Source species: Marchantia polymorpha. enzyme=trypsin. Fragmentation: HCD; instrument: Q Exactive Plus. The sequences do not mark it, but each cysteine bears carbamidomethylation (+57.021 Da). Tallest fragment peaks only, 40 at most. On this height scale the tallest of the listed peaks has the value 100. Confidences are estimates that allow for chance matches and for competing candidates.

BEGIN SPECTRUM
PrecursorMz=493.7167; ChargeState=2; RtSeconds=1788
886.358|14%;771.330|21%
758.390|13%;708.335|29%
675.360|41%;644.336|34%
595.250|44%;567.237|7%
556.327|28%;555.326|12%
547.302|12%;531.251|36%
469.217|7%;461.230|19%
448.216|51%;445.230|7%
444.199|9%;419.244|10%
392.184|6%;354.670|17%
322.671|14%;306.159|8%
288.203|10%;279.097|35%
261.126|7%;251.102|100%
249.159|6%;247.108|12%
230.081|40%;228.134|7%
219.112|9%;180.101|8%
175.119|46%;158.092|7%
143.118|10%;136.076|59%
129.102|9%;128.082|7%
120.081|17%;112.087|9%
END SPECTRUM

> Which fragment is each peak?
175.119 [y1]; 448.216 [y4]; 595.250 [y5]; 708.335 [y6]; 354.670 [y6++]; 279.097 [b2]; 392.184 [b3]; 158.092 [y1-NH3]; 531.251 [y5-CH4SO]; 644.336 [y6-CH4SO]; 322.671 [y6-CH4SO++]; 251.102 [a2]; 261.126 [internal LM(ox)]; 112.087 [imm R-NH3]; 136.076 [imm Y]

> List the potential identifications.
DYLM(ox)GSER
Probability: 0.98

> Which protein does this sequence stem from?
Enoyl reductase (ER) domain-containing protein (AXG93_3426s1230, A0A176VC57), residues 48 to 55.

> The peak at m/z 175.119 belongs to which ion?
That peak, m/z 175.119, is y1: the last residue (R), charge 1+.

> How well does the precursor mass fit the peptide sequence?
Referenced to the computed m/z of 493.7160, the error is +1.4 ppm.

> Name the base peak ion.
It is a2 at m/z 251.102: the first 2 residues (DY), charge 1+, minus CO.